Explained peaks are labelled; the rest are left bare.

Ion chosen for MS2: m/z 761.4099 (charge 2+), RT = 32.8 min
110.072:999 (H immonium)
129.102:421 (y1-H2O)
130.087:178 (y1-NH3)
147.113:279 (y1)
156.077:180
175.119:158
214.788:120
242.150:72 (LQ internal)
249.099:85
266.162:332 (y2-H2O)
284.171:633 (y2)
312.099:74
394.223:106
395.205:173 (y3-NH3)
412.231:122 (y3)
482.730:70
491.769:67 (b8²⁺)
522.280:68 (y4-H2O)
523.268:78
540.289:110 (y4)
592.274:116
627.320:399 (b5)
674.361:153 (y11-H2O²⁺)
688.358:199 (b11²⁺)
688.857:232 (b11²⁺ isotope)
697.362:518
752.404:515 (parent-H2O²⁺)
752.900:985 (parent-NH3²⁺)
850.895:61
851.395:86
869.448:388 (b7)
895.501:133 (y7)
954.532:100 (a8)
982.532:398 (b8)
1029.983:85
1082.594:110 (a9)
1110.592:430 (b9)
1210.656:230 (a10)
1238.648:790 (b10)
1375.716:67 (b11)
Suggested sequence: RQNLDEILQQHK (99%)
Modified residues: none; Matched intensity: 83%; Species: Mus musculus

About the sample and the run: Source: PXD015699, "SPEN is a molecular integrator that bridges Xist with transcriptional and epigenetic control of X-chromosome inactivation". The origin of the sample is Mus musculus. Conditions of this sample: material: nuclear extract; extract: GFP-trap immunoprecipitate. Digestion of the proteins employed trypsin. Instrument = Q Exactive HF-X; fragmentation = HCD.